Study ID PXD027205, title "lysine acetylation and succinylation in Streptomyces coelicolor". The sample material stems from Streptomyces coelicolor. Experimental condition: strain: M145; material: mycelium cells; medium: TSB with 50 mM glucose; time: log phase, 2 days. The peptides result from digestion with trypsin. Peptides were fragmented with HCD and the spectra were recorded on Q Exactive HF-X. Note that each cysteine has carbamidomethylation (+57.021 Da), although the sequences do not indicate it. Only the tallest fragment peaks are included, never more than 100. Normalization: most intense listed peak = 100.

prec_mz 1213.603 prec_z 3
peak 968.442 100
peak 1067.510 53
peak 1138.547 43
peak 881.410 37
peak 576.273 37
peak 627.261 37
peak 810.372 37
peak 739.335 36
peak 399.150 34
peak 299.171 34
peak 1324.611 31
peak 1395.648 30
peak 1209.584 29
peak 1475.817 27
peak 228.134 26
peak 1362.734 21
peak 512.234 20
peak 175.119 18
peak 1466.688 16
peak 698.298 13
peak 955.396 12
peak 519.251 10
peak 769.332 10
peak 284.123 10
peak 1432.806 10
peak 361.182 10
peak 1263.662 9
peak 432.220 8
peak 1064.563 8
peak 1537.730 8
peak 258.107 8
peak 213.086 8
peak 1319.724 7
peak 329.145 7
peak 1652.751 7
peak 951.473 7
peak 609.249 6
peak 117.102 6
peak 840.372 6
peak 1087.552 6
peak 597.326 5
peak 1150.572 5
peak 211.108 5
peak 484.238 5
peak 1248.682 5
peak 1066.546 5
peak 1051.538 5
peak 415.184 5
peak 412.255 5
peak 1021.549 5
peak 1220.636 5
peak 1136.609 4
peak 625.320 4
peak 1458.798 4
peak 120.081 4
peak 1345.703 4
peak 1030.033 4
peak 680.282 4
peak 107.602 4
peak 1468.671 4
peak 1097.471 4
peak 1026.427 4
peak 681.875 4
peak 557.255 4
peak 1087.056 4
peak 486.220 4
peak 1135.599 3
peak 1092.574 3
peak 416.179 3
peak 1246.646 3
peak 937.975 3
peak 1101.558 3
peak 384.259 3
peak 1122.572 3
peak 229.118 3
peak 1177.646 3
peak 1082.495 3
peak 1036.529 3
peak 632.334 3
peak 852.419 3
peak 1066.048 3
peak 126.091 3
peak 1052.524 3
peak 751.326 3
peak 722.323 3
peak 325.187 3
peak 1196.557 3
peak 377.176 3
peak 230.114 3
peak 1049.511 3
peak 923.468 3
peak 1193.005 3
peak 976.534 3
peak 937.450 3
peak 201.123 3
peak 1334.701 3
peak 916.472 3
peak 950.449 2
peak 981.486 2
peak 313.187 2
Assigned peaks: 175.119 (y1), 201.123 (internal DL-CO), 211.108 (b2-NH3), 213.086 (internal PD), 228.134 (b2), 229.118 (internal DL), 230.114 (internal SAA), 258.107 (internal DAA), 284.123 (internal PDA), 299.171 (b3), 313.187 (internal QAL), 329.145 (internal DAAA), 361.182 (y3), 384.259 (a4), 399.150 (internal PDAD), 412.255 (b4), 415.184 (internal DADL), 432.220 (y4), 512.234 (internal PDADL), 519.251 (y5), 576.273 (y6), 627.261 (internal PDADLD), 632.334 (b12++), 681.875 (b13++), 739.335 (y7), 810.372 (y8), 881.410 (y9), 968.442 (y10), 1051.538 (b20++), 1067.510 (y11), 1082.495 (y23++), 1087.056 (b21++), 1087.552 (b21++ 13C), 1122.572 (b22++), 1138.547 (y12), 1150.572 (b11), 1209.584 (y13), 1263.662 (b12), 1324.611 (y14), 1345.703 (b13-NH3), 1362.734 (b13), 1395.648 (y15), 1458.798 (b14-NH3), 1466.688 (y16), 1475.817 (b14), 1537.730 (y17), 1652.751 (y18)
Candidate sequences:
1) VQALGGAK(+43.01)NHMLVLPDADLDAAADAAVSAAYGSAGER (good)
Chemical formula: C154H248N46O54S
Bonds covered: 24 of 36
Protein match: methylmalonate-semialdehyde dehydrogenase (CoA acylating) (msdA, Q9L1J1)
Protein's organism: Streptomyces coelicolor